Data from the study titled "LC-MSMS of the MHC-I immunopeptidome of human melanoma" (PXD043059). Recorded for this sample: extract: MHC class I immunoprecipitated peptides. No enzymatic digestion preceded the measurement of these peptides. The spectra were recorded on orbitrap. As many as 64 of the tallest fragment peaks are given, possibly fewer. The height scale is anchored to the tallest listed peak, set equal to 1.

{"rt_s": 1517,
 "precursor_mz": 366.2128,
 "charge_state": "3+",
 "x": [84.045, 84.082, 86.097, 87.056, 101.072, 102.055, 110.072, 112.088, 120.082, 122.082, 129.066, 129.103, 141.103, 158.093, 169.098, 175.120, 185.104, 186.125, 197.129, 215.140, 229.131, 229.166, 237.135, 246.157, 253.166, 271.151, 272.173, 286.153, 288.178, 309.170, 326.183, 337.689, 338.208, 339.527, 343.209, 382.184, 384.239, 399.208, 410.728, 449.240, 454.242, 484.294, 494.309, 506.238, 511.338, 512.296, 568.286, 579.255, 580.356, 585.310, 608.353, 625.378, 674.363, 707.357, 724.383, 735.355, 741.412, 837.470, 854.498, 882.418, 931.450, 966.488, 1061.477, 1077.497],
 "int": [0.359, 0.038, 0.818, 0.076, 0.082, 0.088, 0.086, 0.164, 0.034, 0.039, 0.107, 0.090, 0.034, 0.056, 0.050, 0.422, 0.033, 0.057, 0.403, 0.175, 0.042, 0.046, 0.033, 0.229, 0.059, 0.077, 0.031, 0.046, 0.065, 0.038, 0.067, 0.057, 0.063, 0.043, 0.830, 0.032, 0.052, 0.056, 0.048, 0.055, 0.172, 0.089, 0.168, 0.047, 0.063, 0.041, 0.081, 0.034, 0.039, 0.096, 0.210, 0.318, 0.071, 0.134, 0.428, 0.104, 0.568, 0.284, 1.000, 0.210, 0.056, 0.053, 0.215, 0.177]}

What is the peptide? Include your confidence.
EILRNQPAR
Confidence in the match: confident

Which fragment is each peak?
175.12 = y1 | 246.16 = y2 | 343.21 = y3 | 585.31 = y5 | 741.41 = y6 | 854.50 = y7 | 484.29 = y8^2 | 158.09 = y1-17 | 229.13 = y2-17 | 326.18 = y3-17 | 454.24 = y4-17 | 568.29 = y5-17 | 724.38 = y6-17 | 837.47 = y7-17 | 338.21 = b3-18 | 494.31 = b4-18 | 608.35 = b5-18 | 102.06 = a1 | 215.14 = a2 | 141.10 = internal PA-28 | 169.10 = internal PA | 271.15 = internal RN | 384.24 = internal LRN | 399.21 = internal RNQ | 512.30 = internal LRNQ | 84.05 = immonium E-18 | 86.10 = immonium L/I | 87.06 = immonium N | 101.07 = immonium Q | 112.09 = immonium R-17

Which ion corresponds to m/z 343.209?
m/z 343.209 represents y3, namely the last 3 residues (PAR), charge 1+.